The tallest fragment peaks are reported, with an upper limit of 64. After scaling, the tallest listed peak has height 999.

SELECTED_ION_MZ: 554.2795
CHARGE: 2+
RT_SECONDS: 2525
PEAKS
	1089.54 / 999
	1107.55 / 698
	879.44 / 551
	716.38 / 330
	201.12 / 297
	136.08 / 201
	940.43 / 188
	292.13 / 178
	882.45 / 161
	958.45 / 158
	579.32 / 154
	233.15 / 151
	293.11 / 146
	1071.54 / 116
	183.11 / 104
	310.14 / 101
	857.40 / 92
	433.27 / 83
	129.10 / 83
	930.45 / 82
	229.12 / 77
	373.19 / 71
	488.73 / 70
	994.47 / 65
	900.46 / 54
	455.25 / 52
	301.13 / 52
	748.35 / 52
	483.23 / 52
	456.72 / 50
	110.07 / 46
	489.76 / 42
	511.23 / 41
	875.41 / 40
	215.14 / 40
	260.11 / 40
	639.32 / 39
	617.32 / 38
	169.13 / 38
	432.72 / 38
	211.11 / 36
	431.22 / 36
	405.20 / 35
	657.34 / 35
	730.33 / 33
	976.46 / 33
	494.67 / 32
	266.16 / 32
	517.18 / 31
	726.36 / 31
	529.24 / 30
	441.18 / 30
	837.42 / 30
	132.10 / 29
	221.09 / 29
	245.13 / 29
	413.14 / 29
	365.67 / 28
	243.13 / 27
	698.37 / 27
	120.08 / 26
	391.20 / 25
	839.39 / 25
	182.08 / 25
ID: EVYHKSMTL
Confidence: 99%
Modifications: none | Elemental formula: C49H78N12O15S | Theoretical neutral mass: 1106.5430 Da | Explained intensity: 50% | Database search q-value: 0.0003 | Protein: Proteasome subunit alpha type-5 (PSMA5, P28066) | Residues: 183-191 | Species: Homo sapiens | Stretches of unproven order: S6-M7
Fragment assignments: {"110.07": "Imm-H", "132.10": "y_1", "136.08": "Imm-Y", "201.12": "a_2", "211.11": "b_2-H2O", "215.14": "y_2-H2O", "229.12": "b_2", "233.15": "y_2", "431.22": "y_7-H2O²⁺", "488.73": "b_8²⁺", "489.76": "y_8²⁺", "511.23": "b_4-H2O", "529.24": "b_4", "579.32": "y_5", "639.32": "b_5-H2O", "657.34": "b_5", "698.37": "y_6-H2O", "716.38": "y_6", "726.36": "b_6-H2O", "857.40": "b_7-H2O", "875.41": "b_7", "879.44": "y_7", "958.45": "b_8-H2O", "976.46": "b_8", "1107.55": "prec"}

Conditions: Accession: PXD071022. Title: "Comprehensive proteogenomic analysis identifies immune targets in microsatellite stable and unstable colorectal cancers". The sample was obtained from Homo sapiens. Sample details: material: primary tumor tissue (large intestine); clinical group: colorectal adenocarcinoma; extract: HLA class I peptides (W6/32 immunoprecipitation). Protease digestion: not performed. Mass spectrometer used: Orbitrap Ascend.